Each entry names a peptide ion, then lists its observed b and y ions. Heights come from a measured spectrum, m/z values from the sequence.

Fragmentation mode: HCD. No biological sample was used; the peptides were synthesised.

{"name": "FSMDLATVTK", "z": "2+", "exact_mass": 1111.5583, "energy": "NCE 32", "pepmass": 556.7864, "peak_list": [[147.113, 20, "y1"], [235.108, 53, "b2"], [248.160, 26, "y2"], [347.229, 12, "y3"], [439.736, 2, "y8 2+"], [448.277, 27, "y4"], [481.175, 9, "b4"], [519.314, 29, "y5"], [632.398, 42, "y6"], [747.425, 82, "y7"], [878.465, 100, "y8"], [965.497, 92, "y9"]]}

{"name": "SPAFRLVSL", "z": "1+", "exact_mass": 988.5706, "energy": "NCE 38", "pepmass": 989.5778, "peak_list": [[185.092, 48, "b2"], [256.129, 100, "b3"], [403.198, 29, "b4"], [559.299, 68, "b5"], [587.388, 16, "y5"], [672.383, 13, "b6"], [771.451, 24, "b7"], [858.483, 24, "b8"]]}

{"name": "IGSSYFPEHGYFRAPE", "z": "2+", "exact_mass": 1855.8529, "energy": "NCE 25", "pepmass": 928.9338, "peak_list": [[245.113, 12, "y2"], [472.251, 5, "y4"], [508.240, 5, "b5"], [601.783, 24, "y10 2+"], [655.309, 10, "b6"], [675.317, 21, "y11 2+"], [756.849, 7, "y12 2+"], [771.362, 12, "b13 2+"], [782.383, 6, "y6"], [800.365, 14, "y13 2+"], [806.881, 22, "b14 2+"], [839.405, 32, "y7"], [843.881, 13, "y14 2+"], [855.407, 9, "b15 2+"], [872.392, 20, "y15 2+"], [976.464, 21, "y8"], [1018.463, 14, "b9"], [1075.484, 4, "b10"], [1105.506, 6, "y9"], [1202.559, 100, "y10"], [1349.627, 15, "y11"], [1612.754, 4, "b14"]]}

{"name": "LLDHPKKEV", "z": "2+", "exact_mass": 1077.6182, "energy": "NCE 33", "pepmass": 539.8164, "peak_list": [[118.086, 15, "y1"], [227.175, 16, "b2"], [369.219, 28, "y6 2+"], [375.224, 27, "y3"], [426.732, 33, "y7 2+"], [479.261, 29, "b4"], [481.277, 53, "b8 2+"], [483.274, 48, "y8 2+"], [600.372, 100, "y5"], [704.409, 22, "b6"], [852.457, 52, "y7"]]}

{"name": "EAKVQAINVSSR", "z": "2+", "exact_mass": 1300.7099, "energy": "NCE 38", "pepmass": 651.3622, "peak_list": [[175.119, 17, "y1"], [201.087, 3, "b2"], [262.151, 6, "y2"], [329.182, 10, "b3"], [349.183, 15, "y3"], [428.250, 29, "b4"], [448.251, 10, "y4"], [551.322, 9, "y10 2+"], [556.309, 3, "b5"], [562.294, 27, "y5"], [586.841, 2, "y11 2+"], [627.346, 2, "b6"], [675.378, 30, "y6"], [746.416, 59, "y7"], [874.474, 100, "y8"], [973.543, 62, "y9"], [1101.637, 5, "y10"]]}

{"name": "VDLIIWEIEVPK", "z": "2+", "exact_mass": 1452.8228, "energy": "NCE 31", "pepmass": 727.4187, "peak_list": [[147.113, 5, "y1"], [215.103, 21, "b2"], [244.166, 51, "y2"], [328.187, 100, "b3"], [343.234, 18, "y3"], [441.271, 34, "b4"], [472.277, 11, "y4"], [507.287, 2, "y8 2+"], [554.355, 6, "b5"], [585.361, 12, "y5"], [714.403, 21, "y6"], [740.434, 2, "b6"], [869.477, 4, "b7"], [900.483, 69, "y7"], [982.561, 2, "b8"], [1013.567, 72, "y8"], [1111.603, 2, "b9"], [1126.651, 16, "y9"], [1239.735, 5, "y10"], [1354.762, 3, "y11"]]}

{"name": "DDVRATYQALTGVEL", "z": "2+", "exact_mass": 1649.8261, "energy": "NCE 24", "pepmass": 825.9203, "peak_list": [[132.102, 5, "y1"], [261.145, 60, "y2"], [360.213, 11, "y3"], [417.234, 16, "y4"], [475.222, 9, "b8 2+"], [486.231, 7, "b4"], [510.741, 54, "b9 2+"], [518.282, 49, "y5"], [557.268, 5, "b5"], [567.283, 51, "b10 2+"], [617.807, 54, "b11 2+"], [631.366, 14, "y6"], [646.318, 40, "b12 2+"], [658.315, 16, "b6"], [695.852, 44, "b13 2+"], [702.403, 9, "y7"], [760.373, 28, "b14 2+"], [821.379, 18, "b7"], [830.462, 5, "y8"], [949.437, 33, "b8"], [993.525, 2, "y9"], [1020.474, 58, "b9"], [1133.559, 100, "b10"], [1234.606, 68, "b11"], [1291.628, 54, "b12"], [1390.696, 84, "b13"], [1519.739, 4, "b14"]]}

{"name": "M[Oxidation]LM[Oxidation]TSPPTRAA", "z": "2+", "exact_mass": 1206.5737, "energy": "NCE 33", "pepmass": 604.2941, "peak_list": [[161.092, 1, "y2"], [261.127, 35, "b2"], [306.677, 5, "y6 2+"], [317.193, 2, "y3"], [408.162, 9, "b3"], [418.241, 2, "y4"], [474.234, 2, "y9 2+"], [509.210, 3, "b4"], [515.294, 12, "y5"], [524.252, 2, "b9 2+"], [559.770, 2, "b10 2+"], [596.242, 3, "b5"], [612.346, 100, "y6"], [699.378, 38, "y7"], [800.426, 37, "y8"], [947.461, 34, "y9"]]}

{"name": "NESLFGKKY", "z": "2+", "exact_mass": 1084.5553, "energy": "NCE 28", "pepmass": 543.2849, "peak_list": [[182.081, 19, "y1"], [244.093, 73, "b2"], [310.176, 19, "y2"], [321.684, 1, "y5 2+"], [331.125, 17, "b3"], [378.226, 2, "y6 2+"], [421.742, 14, "y7 2+"], [438.271, 4, "y3"], [444.209, 6, "b4"], [452.748, 12, "b8 2+"], [486.263, 22, "y8 2+"], [495.293, 24, "y4"], [591.277, 5, "b5"], [642.361, 48, "y5"], [648.299, 1, "b6"], [755.445, 24, "y6"], [776.394, 4, "b7"], [842.477, 100, "y7"], [904.489, 11, "b8"], [971.520, 6, "y8"]]}

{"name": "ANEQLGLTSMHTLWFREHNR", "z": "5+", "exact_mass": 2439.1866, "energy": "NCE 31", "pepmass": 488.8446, "peak_list": [[175.119, 22, "y1"], [186.087, 26, "b2"], [315.130, 27, "b3"], [356.186, 2, "y5 2+"], [426.221, 12, "y3"], [429.720, 11, "y6 2+"], [443.188, 38, "b4"], [465.906, 28, "y10 3+"], [509.586, 10, "y11 3+"], [522.760, 23, "y7 2+"], [538.597, 26, "y12 3+"], [572.279, 73, "y13 3+"], [579.302, 19, "y8 2+"], [609.974, 10, "y14 3+"], [613.294, 12, "b6"], [628.981, 13, "y15 3+"], [629.317, 25, "b16 3+"], [629.826, 91, "y9 2+"], [698.355, 100, "y10 2+"], [698.848, 84, "b13 2+"], [763.875, 38, "y11 2+"], [807.391, 59, "y12 2+"], [857.915, 43, "y13 2+"], [858.433, 40, "y6"], [942.968, 4, "y15 2+"]]}

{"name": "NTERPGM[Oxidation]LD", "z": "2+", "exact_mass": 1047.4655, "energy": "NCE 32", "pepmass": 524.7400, "peak_list": [[134.045, 41, "y1"], [216.098, 48, "b2"], [247.129, 37, "y2"], [401.679, 26, "b7 2+"], [458.221, 22, "b8 2+"], [501.242, 57, "b4"], [548.238, 41, "y5"], [704.340, 50, "y6"], [802.351, 100, "b7"], [833.382, 69, "y7"]]}

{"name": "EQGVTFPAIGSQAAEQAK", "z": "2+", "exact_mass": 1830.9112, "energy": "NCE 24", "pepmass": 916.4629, "peak_list": [[147.113, 1, "y1"], [218.150, 2, "y2"], [258.108, 6, "b2"], [315.130, 6, "b3"], [346.208, 2, "y3"], [414.198, 9, "b4"], [475.251, 3, "y4"], [515.246, 6, "b5"], [546.288, 3, "y5"], [585.809, 10, "y12 2+"], [617.325, 3, "y6"], [659.344, 7, "y13 2+"], [662.314, 17, "b6"], [709.867, 1, "y14 2+"], [745.384, 2, "y7"], [787.912, 3, "y16 2+"], [830.404, 2, "b8"], [832.416, 4, "y8"], [889.437, 33, "y9"], [943.488, 6, "b9"], [1002.521, 8, "y10"], [1073.559, 4, "y11"], [1170.611, 100, "y12"], [1317.680, 18, "y13"], [1418.727, 25, "y14"], [1517.796, 1, "y15"], [1574.817, 4, "y16"]]}

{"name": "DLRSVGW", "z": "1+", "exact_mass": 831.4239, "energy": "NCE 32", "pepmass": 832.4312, "peak_list": [[205.097, 5, "y1"], [229.118, 6, "b2"], [262.119, 7, "y2"], [385.219, 17, "b3"], [571.320, 6, "b5"], [604.320, 4, "y5"], [628.341, 6, "b6"], [717.404, 100, "y6"]]}